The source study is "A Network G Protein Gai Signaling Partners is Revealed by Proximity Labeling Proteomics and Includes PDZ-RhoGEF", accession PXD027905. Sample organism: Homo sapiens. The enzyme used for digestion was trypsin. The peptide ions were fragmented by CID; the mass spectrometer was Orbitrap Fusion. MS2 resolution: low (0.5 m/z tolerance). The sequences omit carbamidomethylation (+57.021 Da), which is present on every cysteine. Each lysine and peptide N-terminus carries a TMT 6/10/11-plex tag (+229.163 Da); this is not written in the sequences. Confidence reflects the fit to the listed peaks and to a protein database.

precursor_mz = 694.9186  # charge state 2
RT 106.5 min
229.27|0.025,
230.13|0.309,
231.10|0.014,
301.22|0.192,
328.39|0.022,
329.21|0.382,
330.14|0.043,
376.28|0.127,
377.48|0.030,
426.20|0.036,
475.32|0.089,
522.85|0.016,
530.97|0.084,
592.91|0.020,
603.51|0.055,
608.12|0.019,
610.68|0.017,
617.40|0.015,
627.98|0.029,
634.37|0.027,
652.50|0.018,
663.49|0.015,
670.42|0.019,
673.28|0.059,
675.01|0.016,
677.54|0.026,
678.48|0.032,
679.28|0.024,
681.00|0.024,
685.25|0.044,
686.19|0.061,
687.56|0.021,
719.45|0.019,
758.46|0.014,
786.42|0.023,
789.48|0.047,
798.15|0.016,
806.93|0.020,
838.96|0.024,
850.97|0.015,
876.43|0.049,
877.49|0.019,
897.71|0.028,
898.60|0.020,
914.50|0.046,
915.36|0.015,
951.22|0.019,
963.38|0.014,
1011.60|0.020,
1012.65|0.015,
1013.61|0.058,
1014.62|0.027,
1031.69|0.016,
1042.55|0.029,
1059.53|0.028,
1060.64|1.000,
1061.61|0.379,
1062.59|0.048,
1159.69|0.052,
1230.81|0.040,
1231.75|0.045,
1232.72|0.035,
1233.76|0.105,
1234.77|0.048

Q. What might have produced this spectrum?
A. VPSSWQVK
How sure: 0.99

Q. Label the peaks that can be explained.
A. 301.22 is a1, 329.21 is b1, 376.28 is y1, 377.48 is y1 isotope, 426.20 is b2, 475.32 is y2, 530.97 is y7++, 603.51 is y3, 786.42 is b5, 789.48 is y4, 876.43 is y5, 877.49 is y5 isotope, 914.50 is b6, 915.36 is b6 isotope, 1013.61 is b7, 1014.62 is b7 isotope, 1042.55 is y7-H2O, 1060.64 is y7, 1061.61 is y7 isotope